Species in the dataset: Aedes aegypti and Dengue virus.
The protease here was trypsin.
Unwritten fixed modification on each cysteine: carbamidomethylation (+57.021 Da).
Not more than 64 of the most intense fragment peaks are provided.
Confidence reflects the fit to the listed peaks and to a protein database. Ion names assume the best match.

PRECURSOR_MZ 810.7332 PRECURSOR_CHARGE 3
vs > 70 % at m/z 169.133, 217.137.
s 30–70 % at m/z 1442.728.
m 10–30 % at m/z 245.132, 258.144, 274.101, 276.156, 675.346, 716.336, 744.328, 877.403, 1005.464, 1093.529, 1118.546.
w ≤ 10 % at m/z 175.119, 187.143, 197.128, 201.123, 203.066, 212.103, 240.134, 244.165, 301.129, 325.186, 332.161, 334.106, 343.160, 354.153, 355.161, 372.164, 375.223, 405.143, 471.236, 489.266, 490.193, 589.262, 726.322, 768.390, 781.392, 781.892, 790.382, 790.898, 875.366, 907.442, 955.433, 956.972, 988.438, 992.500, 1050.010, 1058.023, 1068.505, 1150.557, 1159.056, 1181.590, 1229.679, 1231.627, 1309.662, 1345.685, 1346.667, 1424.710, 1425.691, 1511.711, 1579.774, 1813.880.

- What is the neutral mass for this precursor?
  It is 2429.178 Da, since (m/z − 1.00728) × 3 gives that value.

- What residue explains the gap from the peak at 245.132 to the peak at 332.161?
  Taking the difference yields 87.029, in agreement with serine (S), residue mass 87.032.

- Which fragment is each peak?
  203.066 [int SD], 212.103 [int PN], 217.137 [a2], 245.132 [b2], 258.144 [y2-H2O], 274.101 [int SDA], 276.156 [y2], 301.129 [int WN], 325.186 [int PNI], 332.161 [b3], 334.106 [int MSD], 343.160 [int NVE], 354.153 [int SFH-H2O], 372.164 [int SFH], 375.223 [y3], 405.143 [int MSDA], 471.236 [int VSFH], 489.266 [y4], 675.346 [y5], 768.390 [b14-H2O²⁺], 781.392 [y13-H2O²⁺], 781.892 [y13-NH3²⁺], 790.382 [y6], 877.403 [y7], 907.442 [y15²⁺], 956.972 [y16²⁺], 992.500 [y17²⁺], 1005.464 [y8], 1050.010 [y18²⁺], 1093.529 [y19²⁺], 1118.546 [y9], 1159.056 [y20²⁺], 1231.627 [y10], 1345.685 [y11], 1424.710 [y12-H2O], 1442.728 [y12], 1579.774 [y13], 1813.880 [y15]

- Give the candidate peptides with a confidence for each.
  IMSDAVSFHPNIIQSDWNVEK [0.99]

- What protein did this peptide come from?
  Putative farnesoic acid 0-methyl transferase (A0A0P6K120, Aedes aegypti), residues 357 to 377 (not unique: other genes encoding it, 2).

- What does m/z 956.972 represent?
  That peak, m/z 956.972, is y16²⁺: the last 16 residues (VSFHPNIIQSDWNVEK), charge 2+.